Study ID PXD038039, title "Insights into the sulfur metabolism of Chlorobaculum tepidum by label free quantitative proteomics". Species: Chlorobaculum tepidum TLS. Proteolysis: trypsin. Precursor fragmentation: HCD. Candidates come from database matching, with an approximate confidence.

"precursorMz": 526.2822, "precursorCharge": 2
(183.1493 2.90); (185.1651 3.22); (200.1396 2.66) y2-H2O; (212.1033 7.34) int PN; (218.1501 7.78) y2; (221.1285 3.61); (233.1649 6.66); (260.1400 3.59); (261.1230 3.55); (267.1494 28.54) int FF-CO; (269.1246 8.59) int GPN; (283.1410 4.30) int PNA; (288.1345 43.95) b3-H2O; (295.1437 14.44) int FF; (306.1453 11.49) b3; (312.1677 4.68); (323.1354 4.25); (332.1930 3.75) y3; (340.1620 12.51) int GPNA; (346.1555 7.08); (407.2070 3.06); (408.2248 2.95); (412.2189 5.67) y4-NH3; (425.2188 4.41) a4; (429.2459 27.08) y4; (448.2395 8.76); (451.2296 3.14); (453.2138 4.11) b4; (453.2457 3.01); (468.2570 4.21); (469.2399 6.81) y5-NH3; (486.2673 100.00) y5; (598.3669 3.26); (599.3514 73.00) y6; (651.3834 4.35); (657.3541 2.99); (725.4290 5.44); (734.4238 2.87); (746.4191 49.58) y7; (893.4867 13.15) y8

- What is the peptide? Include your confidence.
  GTFFIGPNAK, 99%

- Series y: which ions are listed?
  y2, y3, y4, y5, y6, y7 and y8.

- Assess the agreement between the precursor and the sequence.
  theoretical_mz=526.2822; error=0.0 ppm.

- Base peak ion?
  At m/z 486.2673 the ion is y5, which denotes the last 5 residues (GPNAK), charge 1+.

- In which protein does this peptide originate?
  Large ribosomal subunit assembly factor BipA (typA, Q8KCJ5), residues 509 to 518.